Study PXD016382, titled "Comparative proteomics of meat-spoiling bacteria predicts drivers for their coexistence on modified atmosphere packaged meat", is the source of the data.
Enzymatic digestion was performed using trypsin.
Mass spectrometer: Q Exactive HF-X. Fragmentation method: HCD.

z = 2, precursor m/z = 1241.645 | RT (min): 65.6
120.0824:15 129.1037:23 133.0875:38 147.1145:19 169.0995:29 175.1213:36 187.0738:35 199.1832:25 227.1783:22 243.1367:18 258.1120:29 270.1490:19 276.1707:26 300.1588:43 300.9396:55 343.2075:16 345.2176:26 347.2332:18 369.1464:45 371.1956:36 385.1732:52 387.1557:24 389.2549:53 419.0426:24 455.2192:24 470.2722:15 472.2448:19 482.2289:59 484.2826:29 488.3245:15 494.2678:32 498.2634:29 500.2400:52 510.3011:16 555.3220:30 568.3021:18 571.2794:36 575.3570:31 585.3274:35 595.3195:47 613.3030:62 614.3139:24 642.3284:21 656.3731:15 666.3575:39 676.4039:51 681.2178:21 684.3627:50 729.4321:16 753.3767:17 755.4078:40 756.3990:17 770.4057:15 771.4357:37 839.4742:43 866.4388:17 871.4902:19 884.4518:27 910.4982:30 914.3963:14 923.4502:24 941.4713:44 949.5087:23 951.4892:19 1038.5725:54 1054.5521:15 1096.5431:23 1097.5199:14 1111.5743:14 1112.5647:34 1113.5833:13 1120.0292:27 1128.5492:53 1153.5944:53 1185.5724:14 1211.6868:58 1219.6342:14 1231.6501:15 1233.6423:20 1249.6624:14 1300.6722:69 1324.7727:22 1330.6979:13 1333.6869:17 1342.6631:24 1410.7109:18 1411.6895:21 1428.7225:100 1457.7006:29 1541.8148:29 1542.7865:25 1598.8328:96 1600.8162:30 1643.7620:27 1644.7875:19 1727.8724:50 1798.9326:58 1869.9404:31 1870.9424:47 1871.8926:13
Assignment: EAGELLAAEGIQFDQAYTSVLTR - 99%
PTMs: none; Molecular formula: C109H172N28O38; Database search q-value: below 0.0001; Taxon: Leuconostoc gelidum; Neutral mass: 2481.275 Da; Order not shown by the fragments: E1-G3
Explained peaks: y(1) +R = 175.1213, y(2) +T = 276.1707, y(3) +L = 389.2549, y(4) +V = 488.3245, y(5) +S = 575.3570, y(6) +T = 676.4039, y(7) +Y = 839.4742, y(8) +A = 910.4982, y(9) +Q = 1038.5725, y(10) +D = 1153.5944, y(11) +F = 1300.6722, y(12) +Q = 1428.7225, y(13) +I = 1541.8148, y(14) +G = 1598.8328, y(15) +E = 1727.8724, y(16) +A = 1798.9326, y(17) +A = 1869.9404, b(3) +EAG = 258.1120, b(4) +E = 387.1557, b(5) +L = 500.2400, b(7) +LA = 684.3627, b(8) +A = 755.4078, b(9) +E = 884.4518, b(10) +G = 941.4713, b(11) +I = 1054.5521, y(11)-NH3++ = 642.3284, y(12)-H2O = 1410.7109, y(12)-NH3 = 1411.6895, b(4)-H2O = 369.1464, b(5)-H2O = 482.2289, b(6)-H2O = 595.3195, b(7)-H2O = 666.3575, b(9)-H2O = 866.4388, b(10)-H2O = 923.4502, a(5) = 472.2448, a(7) = 656.3731, int. GE = 187.0738, int. LL-CO = 199.1832, int. LL = 227.1783, int. EL = 243.1367, int. GEL = 300.1588, int. AGEL = 371.1956, F immonium = 120.0824, y(17) isotope = 1870.9424